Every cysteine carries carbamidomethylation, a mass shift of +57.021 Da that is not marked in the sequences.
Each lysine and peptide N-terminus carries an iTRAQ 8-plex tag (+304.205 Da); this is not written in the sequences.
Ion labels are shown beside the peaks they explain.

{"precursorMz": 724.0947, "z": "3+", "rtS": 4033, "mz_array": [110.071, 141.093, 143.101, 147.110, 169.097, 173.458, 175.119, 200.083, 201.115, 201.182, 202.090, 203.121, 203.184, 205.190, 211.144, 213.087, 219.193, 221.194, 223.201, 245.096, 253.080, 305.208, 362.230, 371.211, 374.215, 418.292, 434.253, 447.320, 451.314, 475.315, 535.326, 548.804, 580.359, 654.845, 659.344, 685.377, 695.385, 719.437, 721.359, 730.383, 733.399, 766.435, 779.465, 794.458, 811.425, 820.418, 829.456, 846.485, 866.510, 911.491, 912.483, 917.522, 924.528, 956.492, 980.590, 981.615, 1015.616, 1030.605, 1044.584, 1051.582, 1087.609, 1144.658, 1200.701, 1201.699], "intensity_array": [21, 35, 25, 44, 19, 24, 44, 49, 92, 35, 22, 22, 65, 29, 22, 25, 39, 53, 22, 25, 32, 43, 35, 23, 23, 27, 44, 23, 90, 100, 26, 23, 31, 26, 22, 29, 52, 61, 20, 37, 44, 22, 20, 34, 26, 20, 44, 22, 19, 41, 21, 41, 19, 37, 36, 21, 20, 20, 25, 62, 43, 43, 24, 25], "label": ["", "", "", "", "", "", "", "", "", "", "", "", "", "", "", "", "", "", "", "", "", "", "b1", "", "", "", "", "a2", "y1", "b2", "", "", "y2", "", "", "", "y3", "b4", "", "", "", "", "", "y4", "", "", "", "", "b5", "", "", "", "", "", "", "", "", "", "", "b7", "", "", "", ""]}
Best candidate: GLPFFGQVLLVDEK
Assignment confidence: 99%
Modified residues: only the fixed ones
Molecular formula: C89[13C]14H164N22[15N]2O26
Theoretical neutral mass: 2169.2659 Da
Precursor mass error: -1.7 ppm
Precursor neutral mass: 2169.262 Da

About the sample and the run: Sample from Sus scrofa domesticus. The sample was digested using trypsin. Instrument: Orbitrap Fusion; fragmentation: HCD.